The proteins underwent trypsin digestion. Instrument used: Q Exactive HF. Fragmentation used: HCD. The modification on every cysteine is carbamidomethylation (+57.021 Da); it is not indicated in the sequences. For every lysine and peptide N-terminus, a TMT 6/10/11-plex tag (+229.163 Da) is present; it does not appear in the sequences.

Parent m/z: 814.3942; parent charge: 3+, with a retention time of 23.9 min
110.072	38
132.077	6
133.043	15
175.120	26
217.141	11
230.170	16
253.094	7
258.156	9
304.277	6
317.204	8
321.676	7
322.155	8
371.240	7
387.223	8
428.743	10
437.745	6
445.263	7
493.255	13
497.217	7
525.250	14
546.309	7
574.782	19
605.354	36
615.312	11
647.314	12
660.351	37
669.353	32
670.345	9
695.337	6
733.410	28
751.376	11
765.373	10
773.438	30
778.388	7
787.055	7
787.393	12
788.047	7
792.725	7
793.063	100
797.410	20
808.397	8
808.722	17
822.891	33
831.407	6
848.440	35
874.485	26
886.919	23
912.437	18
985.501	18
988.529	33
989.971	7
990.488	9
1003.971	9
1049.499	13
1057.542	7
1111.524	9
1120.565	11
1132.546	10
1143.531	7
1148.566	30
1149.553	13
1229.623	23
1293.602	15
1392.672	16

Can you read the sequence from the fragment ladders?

The precursor ion (m/z 814.3942, charge 3+) has a neutral mass of 2440.161 Da.

y ladder from the C-terminus, baseline water + proton = 19.018:
y1 175.120: +156.102 = R
y2 322.155: +147.035 = M(+15.99)
y 669.353: +347.198 = unidentified residues
y 797.410: +128.057 = Q
y 912.437: +115.027 = D
y 1049.499: +137.062 = H
Remaining mass between the last y ion and MH+: 1391.67 = unidentified residues

b ions: N-terminus first, starting mass one proton (1.007):
b1 317.204: +316.197 = S with the terminal +229.16
b2 445.263: +128.059 = Q
b3 546.309: +101.046 = T
b4 660.351: +114.042 = N
b5 773.438: +113.087 = L/I
b6 874.485: +101.047 = T
b7 988.529: +114.044 = N
b8 1148.566: +160.037 = C(+57.02)
b10 1392.672: +244.106 = a gap that fits F + P, or L/I + M, or M(+15.99) + P (order open)

These steps get as far as SQTNLTNC(244.106 Da)HDQ(347.198 Da)M(ox)R, leaving the gaps open. L stands for leucine or isoleucine, which have the same mass.

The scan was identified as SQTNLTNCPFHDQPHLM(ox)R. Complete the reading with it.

The gap of 244.106 is PF, calculated 244.121.
The gap of 347.198 is PHL, calculated 347.196.
Peptide mass: 2440.158 Da (calculated).

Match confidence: firm
Interpreted peaks: 110.072 [immonium H], 133.043 [immonium C(cam)], 175.120 [y1], 230.170 [tag ion], 253.094 [internal HD], 258.156 [y2-CH4SO], 317.204 [b1], 322.155 [y2], 371.240 [y3-CH4SO], 445.263 [b2], 493.255 [y8-CH4SO(2+)], 497.217 [internal PFHD], 525.250 [y8(2+)], 546.309 [b3], 605.354 [y5-CH4SO], 615.312 [y10-CH4SO(2+)], 647.314 [y10(2+)], 660.351 [b4], 669.353 [y5], 733.410 [y6-CH4SO], 765.373 [b11(2+)], 773.438 [b5], 793.063 [precursor-CH4SO(3+)], 797.410 [y6], 808.397 [precursor-H2O(3+)], 808.722 [precursor-NH3(3+)], 822.891 [b12(2+)], 848.440 [y7-CH4SO], 874.485 [b6], 886.919 [b13(2+)], 912.437 [y7], 985.501 [y8-CH4SO], 988.529 [b7], 1003.971 [b15(2+)], 1049.499 [y8], 1120.565 [a8], 1148.566 [b8], 1229.623 [y10-CH4SO], 1392.672 [b10]